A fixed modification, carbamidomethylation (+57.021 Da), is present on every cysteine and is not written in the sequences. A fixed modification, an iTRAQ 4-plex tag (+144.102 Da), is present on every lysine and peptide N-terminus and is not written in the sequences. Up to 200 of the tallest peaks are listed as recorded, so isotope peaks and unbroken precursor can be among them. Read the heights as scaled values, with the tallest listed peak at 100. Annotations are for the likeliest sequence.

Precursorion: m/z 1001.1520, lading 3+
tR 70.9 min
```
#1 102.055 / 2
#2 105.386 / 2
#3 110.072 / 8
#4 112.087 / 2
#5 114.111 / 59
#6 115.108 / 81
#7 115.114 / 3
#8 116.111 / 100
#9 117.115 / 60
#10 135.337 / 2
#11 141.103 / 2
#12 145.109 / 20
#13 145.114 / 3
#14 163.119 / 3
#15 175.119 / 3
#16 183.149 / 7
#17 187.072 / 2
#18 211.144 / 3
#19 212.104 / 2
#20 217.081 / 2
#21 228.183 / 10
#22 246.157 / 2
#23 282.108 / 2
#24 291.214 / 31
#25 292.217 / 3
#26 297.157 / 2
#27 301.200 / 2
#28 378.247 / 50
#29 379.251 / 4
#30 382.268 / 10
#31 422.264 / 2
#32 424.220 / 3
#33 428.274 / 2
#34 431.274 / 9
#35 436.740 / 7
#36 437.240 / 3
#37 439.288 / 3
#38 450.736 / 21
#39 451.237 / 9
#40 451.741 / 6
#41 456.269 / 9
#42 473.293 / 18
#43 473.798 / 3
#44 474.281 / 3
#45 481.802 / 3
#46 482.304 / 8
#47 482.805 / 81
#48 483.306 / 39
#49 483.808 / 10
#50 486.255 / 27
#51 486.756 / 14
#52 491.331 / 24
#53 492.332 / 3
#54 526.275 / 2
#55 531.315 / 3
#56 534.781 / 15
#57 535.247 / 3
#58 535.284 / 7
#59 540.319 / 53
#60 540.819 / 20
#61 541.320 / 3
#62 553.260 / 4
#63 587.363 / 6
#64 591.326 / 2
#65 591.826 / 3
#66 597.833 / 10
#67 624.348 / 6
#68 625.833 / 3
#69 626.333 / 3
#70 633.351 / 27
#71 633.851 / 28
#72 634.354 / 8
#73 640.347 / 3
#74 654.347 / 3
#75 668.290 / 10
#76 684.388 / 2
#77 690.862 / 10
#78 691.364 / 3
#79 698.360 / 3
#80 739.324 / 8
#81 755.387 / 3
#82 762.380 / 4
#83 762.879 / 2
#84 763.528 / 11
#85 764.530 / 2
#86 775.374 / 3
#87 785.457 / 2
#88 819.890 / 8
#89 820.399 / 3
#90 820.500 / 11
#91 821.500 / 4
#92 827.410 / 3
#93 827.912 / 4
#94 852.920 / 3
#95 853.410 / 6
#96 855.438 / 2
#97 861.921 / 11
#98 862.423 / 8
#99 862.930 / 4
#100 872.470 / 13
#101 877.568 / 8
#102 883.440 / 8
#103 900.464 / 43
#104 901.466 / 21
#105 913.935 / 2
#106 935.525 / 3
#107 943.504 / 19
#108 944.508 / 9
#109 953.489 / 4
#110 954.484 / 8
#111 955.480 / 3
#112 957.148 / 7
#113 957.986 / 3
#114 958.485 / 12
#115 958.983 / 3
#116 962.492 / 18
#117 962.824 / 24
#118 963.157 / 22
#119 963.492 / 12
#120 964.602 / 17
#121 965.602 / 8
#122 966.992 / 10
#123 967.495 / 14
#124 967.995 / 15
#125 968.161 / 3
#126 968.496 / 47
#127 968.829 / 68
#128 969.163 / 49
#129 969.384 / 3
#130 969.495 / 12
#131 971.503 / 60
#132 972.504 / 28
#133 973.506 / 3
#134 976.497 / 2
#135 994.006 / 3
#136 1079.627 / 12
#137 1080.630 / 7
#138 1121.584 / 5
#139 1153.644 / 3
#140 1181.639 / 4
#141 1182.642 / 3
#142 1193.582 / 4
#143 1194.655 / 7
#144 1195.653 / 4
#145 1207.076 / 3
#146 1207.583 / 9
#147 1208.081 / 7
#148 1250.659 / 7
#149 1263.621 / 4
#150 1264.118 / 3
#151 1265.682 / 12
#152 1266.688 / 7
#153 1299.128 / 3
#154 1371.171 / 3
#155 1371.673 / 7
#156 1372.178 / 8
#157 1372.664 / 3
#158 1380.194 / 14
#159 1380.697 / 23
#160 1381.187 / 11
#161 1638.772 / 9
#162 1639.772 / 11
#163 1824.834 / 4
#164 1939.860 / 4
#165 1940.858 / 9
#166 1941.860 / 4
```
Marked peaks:
y1 +K: 291.21
y2 +S: 378.25
y3 +L: 491.33
y4 +K: 763.53
y4++: 382.27
y5 +N: 877.57
y5++: 439.29
y6 +S: 964.60
y6++: 482.81
y7 +D: 1079.63
y7++: 540.32
y8 +D: 1194.66
y8++: 597.83
y9 +A: 1265.68
y9++: 633.35
y10++ +D: 690.86
y11++ +E: 755.39
y13++ +GS: 827.41
b1 +T: 246.16
b3 +AR: 473.29
b5 +PN: 684.39
b7 +SE: 900.46
b7++: 450.74
b8 +A: 971.50
b8++: 486.26
b9++ +P: 534.78
b10 +L: 1181.64
b10++: 591.33
y7-H2O++: 531.32
y9-H2O++: 624.35
y14-H3PO4++: 861.92
y16-H3PO4++: 966.99
b3-NH3: 456.27
b7-NH3: 883.44
b8-H2O: 953.49
b8-NH3: 954.48
b11-H3PO4: 1250.66
b11-H3PO4++: 625.83
b12-H3PO4++: 654.35
b14-H3PO4++: 762.38
b15-H3PO4: 1638.77
b15-H3PO4++: 819.89
b17-H3PO4: 1824.83
b18-H3PO4: 1939.86
b21-H3PO4++: 1207.08
b22-H3PO4++: 1263.62
a7: 872.47
a8: 943.50
a10: 1153.64
precursor-H3PO4+++: 968.50
PL-CO internal: 183.15
DA internal: 187.07
PL internal: 211.14
PN internal: 212.10
SE internal: 217.08
SNK internal: 474.28
SNKL internal: 587.36
imm(E): 102.06
imm(R-NH3): 112.09
tag ion: 145.11
reporter ion: 114.11
reporter ion: 115.11
reporter ion: 115.11
reporter ion: 116.11
reporter ion: 117.12
y1 isotope: 292.22
y2 isotope: 379.25
b7++ isotope: 451.24
b7++ 2nd isotope: 451.74
y6++ isotope: 483.31
y6++ 2nd isotope: 483.81
b8++ isotope: 486.76
y3 isotope: 492.33
b9++ isotope: 535.28
y7++ isotope: 540.82
y7++ 2nd isotope: 541.32
b10++ isotope: 591.83
b11-H3PO4++ isotope: 626.33
y9++ isotope: 633.85
y9++ 2nd isotope: 634.35
y10++ isotope: 691.36
b14-H3PO4++ isotope: 762.88
y4 isotope: 764.53
b15-H3PO4++ isotope: 820.40
y13++ isotope: 827.91
y14-H3PO4++ isotope: 862.42
y14-H3PO4++ 2nd isotope: 862.93
b7 isotope: 901.47
a8 isotope: 944.51
b8-NH3 isotope: 955.48
y6 isotope: 965.60
y16-H3PO4++ isotope: 967.50
y16-H3PO4++ 2nd isotope: 968.00
precursor-H3PO4+++ isotope: 968.83
precursor-H3PO4+++ 2nd isotope: 969.16
precursor-H3PO4+++ 3rd isotope: 969.50
b8 isotope: 972.50
b8 2nd isotope: 973.51
y7 isotope: 1080.63
b10 isotope: 1182.64
y8 isotope: 1195.65
b22-H3PO4++ isotope: 1264.12
y9 isotope: 1266.69
b15-H3PO4 isotope: 1639.77
Suggested sequence: TARPNSEAPLS(ph)GSEDADDSNKLSK (prob. 99%)
PTMs: phosphorylation on S11
Precursor error: -2.0 ppm
Explained intensity: 81%
Bond coverage: 19 of 23
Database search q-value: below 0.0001
From protein: Eukaryotic translation initiation factor 5B (Eif5b, Q05D44)
Protein positions: 127-150
Observed mass: 3000.434 Da
Order not fixed by the main ion series: A2-R3, P4-N5, S6-E7, G12-S13

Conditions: The sample is from Mus musculus. The sample: material: primary astrocytes; extract: singly phosphorylated peptides; fraction: 2. The enzyme used for digestion was trypsin. Acquisition instrument: Q Exactive.